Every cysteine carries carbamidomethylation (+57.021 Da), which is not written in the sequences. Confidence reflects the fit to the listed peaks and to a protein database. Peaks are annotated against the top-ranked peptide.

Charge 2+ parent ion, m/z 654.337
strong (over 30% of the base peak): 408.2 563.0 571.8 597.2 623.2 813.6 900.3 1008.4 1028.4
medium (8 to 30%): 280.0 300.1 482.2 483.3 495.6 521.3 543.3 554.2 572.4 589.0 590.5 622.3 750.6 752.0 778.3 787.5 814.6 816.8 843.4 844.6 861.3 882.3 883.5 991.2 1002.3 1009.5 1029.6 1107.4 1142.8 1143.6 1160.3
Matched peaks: y2 280.0; b2 300.1; y3 408.2; y4 521.3; b9(2+) 571.8; y6 778.3; b6 787.5; b7-H2O 882.3; b7-H2O iso1 883.5; b7 900.3; y8 1008.4; y8 iso1 1009.5; b8 1028.4; b8 iso1 1029.6
Top candidate: IWTEEQIKNF
Estimated confidence: very strong, 99%
Alternative assignments: -
Modifications: none | Molecular formula: C61H90N14O18 | Monoisotopic mass: 1306.6558 Da | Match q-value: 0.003 | Protein match: Replication initiation factor RepA (repA, Q84BM6) | Position in protein: 47-56 | Species: Bacillus subtilis | Observed mass: 1306.659 Da

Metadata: The sample analysed here came from Bacillus subtilis subsp. subtilis str. 168. Enzyme: trypsin. Instrument for these spectra: Q Exactive Plus. Fragments were measured at unit resolution, so match them within 0.5 m/z.